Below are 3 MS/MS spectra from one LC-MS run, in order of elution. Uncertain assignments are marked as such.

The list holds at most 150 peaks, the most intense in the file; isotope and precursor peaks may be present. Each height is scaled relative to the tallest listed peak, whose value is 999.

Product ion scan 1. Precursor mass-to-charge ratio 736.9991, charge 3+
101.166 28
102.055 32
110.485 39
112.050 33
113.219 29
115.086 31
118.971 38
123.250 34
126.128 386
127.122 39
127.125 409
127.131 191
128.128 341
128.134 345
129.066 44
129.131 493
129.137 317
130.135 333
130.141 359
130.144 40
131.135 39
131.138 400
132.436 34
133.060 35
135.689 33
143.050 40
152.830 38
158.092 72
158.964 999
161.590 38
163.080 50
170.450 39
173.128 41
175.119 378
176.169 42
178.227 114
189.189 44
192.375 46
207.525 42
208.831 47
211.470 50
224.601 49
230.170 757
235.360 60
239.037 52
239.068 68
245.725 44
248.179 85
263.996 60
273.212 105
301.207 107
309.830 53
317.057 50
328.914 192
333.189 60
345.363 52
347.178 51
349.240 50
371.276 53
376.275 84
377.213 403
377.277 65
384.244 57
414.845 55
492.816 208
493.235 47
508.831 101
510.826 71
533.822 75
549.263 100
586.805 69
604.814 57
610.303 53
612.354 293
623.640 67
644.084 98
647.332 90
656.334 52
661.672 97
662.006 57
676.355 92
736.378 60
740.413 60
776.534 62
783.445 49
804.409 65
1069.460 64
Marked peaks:
175.12: y1 +R
377.21: y3 +TT
549.26: y5 +GD
301.21: b1 +[+229.1629]-A
676.36: b4 +M[+15.9949]LD
804.41: b5 +Q
158.09: y1-NH3
384.24: b2-CH4SO
612.35: b4-CH4SO
740.41: b5-CH4SO
273.21: a1
230.17: intact tag
126.13: reporter ion
127.12: reporter ion
127.13: reporter ion
127.13: reporter ion
128.13: reporter ion
128.13: reporter ion
129.13: reporter ion
129.14: reporter ion
130.14: reporter ion
130.14: reporter ion
130.14: reporter ion
131.14: reporter ion
131.14: reporter ion
Possible identities:
- [+229.1629]-AM[+15.9949]LDQLM[+15.9949]GTS[+79.9663]RDGDTTR | 65%
- [+229.1629]-AM[+15.9949]LDQLM[+15.9949]GT[+79.9663]SRDGDTTR | 25%
The doubt is over which residue is modified.

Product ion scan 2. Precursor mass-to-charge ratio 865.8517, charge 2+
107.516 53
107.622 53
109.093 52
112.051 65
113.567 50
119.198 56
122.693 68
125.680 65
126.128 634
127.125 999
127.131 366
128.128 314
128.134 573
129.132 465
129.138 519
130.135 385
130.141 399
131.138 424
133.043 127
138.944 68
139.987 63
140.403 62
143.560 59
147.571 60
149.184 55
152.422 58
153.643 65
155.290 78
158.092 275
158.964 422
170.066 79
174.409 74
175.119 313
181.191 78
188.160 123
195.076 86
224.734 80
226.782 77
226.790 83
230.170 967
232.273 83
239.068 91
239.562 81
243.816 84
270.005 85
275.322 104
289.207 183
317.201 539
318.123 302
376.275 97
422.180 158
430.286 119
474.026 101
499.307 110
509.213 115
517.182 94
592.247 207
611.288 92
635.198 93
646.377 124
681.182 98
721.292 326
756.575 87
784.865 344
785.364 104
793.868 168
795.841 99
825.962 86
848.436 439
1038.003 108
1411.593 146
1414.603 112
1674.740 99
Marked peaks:
175.12: y1 +R
422.18: y3 +SC[+57.0215]
509.21: y4 +S
317.20: b1 +[+229.1629]-S
430.29: b2 +L
158.09: y1-NH3
318.12: y2-NH3
592.25: y5-CH4SO
721.29: y6-CH4SO
499.31: b3-H3PO4
646.38: b4-H3PO4
848.44: b6-H3PO4
289.21: a1
133.04: imm(C(cam))
230.17: intact tag
126.13: reporter ion
127.13: reporter ion
127.13: reporter ion
128.13: reporter ion
128.13: reporter ion
129.13: reporter ion
129.14: reporter ion
130.14: reporter ion
130.14: reporter ion
131.14: reporter ion
Possible identities:
- [+229.1629]-SLS[+79.9663]FSDEM[+15.9949]SSC[+57.0215]R | 75%
- [+229.1629]-SLSFS[+79.9663]DEM[+15.9949]SSC[+57.0215]R | 25%
The doubt is over which residue is modified.

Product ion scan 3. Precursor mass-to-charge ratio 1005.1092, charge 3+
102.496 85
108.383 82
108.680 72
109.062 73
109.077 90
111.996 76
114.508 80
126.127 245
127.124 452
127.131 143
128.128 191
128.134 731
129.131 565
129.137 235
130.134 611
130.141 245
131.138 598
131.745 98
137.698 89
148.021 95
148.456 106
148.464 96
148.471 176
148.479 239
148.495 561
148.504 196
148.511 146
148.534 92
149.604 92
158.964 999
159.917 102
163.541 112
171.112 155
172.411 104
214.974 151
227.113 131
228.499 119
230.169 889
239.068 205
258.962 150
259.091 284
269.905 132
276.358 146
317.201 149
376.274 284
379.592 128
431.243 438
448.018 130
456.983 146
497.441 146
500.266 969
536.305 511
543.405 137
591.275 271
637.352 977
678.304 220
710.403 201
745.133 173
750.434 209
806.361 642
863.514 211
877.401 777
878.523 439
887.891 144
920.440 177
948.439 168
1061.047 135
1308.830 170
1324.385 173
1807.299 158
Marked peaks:
376.27: y1 +K[+229.1629]
536.31: y2 +C[+57.0215]
637.35: y3 +T
750.43: y4 +I
863.51: y5 +L
431.24: b3 +[+229.1629]-GGS
591.28: b4 +C[+57.0215]
678.30: b5 +S
806.36: b6 +Q
877.40: b7 +A
948.44: b8 +A
920.44: a8
230.17: intact tag
126.13: reporter ion
127.12: reporter ion
127.13: reporter ion
128.13: reporter ion
128.13: reporter ion
129.13: reporter ion
129.14: reporter ion
130.13: reporter ion
130.14: reporter ion
131.14: reporter ion
Possible identities:
- [+229.1629]-GGSC[+57.0215]SQAAC[+57.0215]SNSAQGSDES[+79.9663]LITC[+57.0215]K[+229.1629] | 25%
- [+229.1629]-GGSC[+57.0215]SQAAC[+57.0215]S[+79.9663]NSAQGSDESLITC[+57.0215]K[+229.1629] | 25%
- [+229.1629]-GGSC[+57.0215]SQAAC[+57.0215]SNSAQGS[+79.9663]DESLITC[+57.0215]K[+229.1629] | 20%
- [+229.1629]-GGSC[+57.0215]SQAAC[+57.0215]SNS[+79.9663]AQGSDESLITC[+57.0215]K[+229.1629] | 15%
The doubt is over which residue is modified.

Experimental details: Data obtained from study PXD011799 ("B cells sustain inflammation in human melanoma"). Sample source (organism): Homo sapiens. The study asks how melanoma-secreted factors change tumor-associated and peripheral blood B cells. EBV-immortalized B cells from melanoma patients were cultured in autologous melanoma-conditioned medium or control (mock) medium and profiled by TMT-labelled proteomics and phosphoproteomics alongside RNA-seq. SDS lysis, FASP tryptic digestion, C18 desalting, TMT 10plex labelling, pooling, off-line high-pH reversed-phase fractionation (12 fractions), TiO2 phosphopeptide enrichment; nanoLC-MS/MS on Orbitrap Fusion Lumos. The sample: material: EBV-immortalized B cells (peripheral blood and tumor-associated); extract: TiO2 phosphopeptide enrichment; fraction: 9. Digestion was done with trypsin. Instrument: Orbitrap Fusion Lumos; fragmentation: HCD.